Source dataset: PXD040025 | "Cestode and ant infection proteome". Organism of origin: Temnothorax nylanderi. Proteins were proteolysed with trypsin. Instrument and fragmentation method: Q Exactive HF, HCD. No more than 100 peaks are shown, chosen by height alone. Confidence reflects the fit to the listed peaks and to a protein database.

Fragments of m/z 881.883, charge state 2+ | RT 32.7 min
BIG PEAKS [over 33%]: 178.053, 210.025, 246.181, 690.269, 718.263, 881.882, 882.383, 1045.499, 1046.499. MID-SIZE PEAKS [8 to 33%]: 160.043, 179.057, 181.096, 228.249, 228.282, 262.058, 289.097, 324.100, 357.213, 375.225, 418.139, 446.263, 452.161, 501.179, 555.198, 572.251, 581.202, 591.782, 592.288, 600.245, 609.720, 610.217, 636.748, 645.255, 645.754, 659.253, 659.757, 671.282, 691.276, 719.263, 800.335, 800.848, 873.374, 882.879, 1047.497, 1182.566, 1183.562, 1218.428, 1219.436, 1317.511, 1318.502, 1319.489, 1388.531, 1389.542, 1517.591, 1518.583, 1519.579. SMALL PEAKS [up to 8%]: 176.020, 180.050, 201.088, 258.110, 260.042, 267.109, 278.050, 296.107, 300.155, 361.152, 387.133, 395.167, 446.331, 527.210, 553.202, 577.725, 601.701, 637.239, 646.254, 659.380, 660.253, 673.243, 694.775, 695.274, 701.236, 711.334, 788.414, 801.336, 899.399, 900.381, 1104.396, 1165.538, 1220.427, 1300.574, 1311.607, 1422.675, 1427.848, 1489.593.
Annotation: 246.181 = y2 | 375.225 = y3 | 446.263 = y4 | 659.380 = y6 | 788.414 = y7 | 1045.499 = y9 | 1182.566 = y10 | 591.782 = y10 2+ | 1311.607 = y11 | 800.335 = y13 2+ | 324.100 = b2 | 452.161 = b3 | 581.202 = b4 | 718.263 = b5 | 1104.396 = b8 | 1218.428 = b9 | 609.720 = b9 2+ | 1317.511 = b10 | 659.253 = b10 2+ | 1388.531 = b11 | 694.775 = b11 2+ | 1517.591 = b12 | 357.213 = y3-H2O | 1165.538 = y10-NH3 | 711.334 = y12-H2O 2+ | 701.236 = b5-NH3 | 296.107 = a2 | 690.269 = a5 | 1489.593 = a12 | 873.374 = precursor-NH3 2+ | 881.882 = precursor 2+ | 201.088 = AE internal | 258.110 = QE internal | 267.109 = EH internal | 289.097 = C[Carbamidomethyl]Q internal | 300.155 = VAE internal | 387.133 = PC[Carbamidomethyl]E internal | 395.167 = QEH internal | 418.139 = C[Carbamidomethyl]QE internal | 501.179 = PC[Carbamidomethyl]EN internal | 555.198 = C[Carbamidomethyl]QEH internal | 600.245 = PC[Carbamidomethyl]ENV internal | 671.282 = PC[Carbamidomethyl]ENVA internal | 592.288 = y10 2+ 13C | 610.217 = b9 2+ 13C | 659.757 = b10 2+ 13C | 660.253 = b10 2+ 13C2 | 691.276 = a5 13C | 695.274 = b11 2+ 13C | 719.263 = b5 13C | 882.383 = precursor 2+ 13C | 882.879 = precursor 2+ 13C2 | 1046.499 = y9 13C | 1047.497 = y9 13C2 | 1183.562 = y10 13C | 1219.436 = b9 13C | 1389.542 = b11 13C | 1518.583 = b12 13C | 1519.579 = b12 13C2
Peptide: YC[Carbamidomethyl]QEHPC[Carbamidomethyl]ENVAEVK [99%]
Chemical formula: C73H111N21O26S2
Calculated monoisotopic mass: 1761.7451 Da
Residues the ladder does not order: P6-C7, V13-K14